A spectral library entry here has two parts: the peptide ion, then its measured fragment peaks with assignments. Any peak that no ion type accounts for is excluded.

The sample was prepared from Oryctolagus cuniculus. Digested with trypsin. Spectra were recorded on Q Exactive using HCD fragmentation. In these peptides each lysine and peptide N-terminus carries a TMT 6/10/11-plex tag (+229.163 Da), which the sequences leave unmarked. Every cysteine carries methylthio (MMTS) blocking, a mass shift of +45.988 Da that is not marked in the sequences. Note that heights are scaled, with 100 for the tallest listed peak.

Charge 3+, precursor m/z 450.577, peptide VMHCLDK
104.053	5	imm(M)
110.072	100	imm(H)
230.170	22	cleaved tag
299.172	17	b3²⁺
301.243	9	a1
329.238	27	b1
376.275	15	y1
460.279	47	b2
491.303	19	y2
597.337	7	b3
604.388	9	y3
753.382	8	y4
Probability: 0.99

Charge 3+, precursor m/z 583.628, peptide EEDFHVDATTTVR
110.072	100	imm(H)
112.087	3	imm(R-NH3)
120.081	22	imm(F)
158.092	7	y1-NH3
173.092	2	internal-AT
173.128	3	internal-TV-CO
175.119	23	y1
201.123	2	internal-TV
209.140	3	internal-HV-CO
215.102	3	internal-VD
230.170	13	cleaved tag
237.134	1	internal-HV
257.140	2	internal-FH-CO
257.161	3	y2-NH3
274.187	3	y2
285.134	5	internal-FH
288.119	1	internal-DAT
331.217	4	a1
358.208	2	y3-NH3
359.212	10	b1
444.208	4	b5²⁺
476.281	3	y4
488.256	3	b2
500.264	2	y9²⁺
551.257	2	b7²⁺
551.758	2	b7²⁺ 13C
577.331	2	y5
603.282	47	b3
648.368	13	y6
722.356	7	a4
750.350	26	b4
763.394	17	y7
862.461	15	y8
887.411	2	b5
Probability: 0.99

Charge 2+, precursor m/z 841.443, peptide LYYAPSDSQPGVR
155.081	15	internal-PG
175.119	34	y1
230.170	100	cleaved tag
315.259	35	a1
343.254	43	b1
411.234	31	y4-NH3
506.316	25	b2
643.352	55	y6
669.379	37	b3
740.413	33	b4
942.460	31	y9
1013.487	20	y10
1339.619	22	y12
Probability: 0.99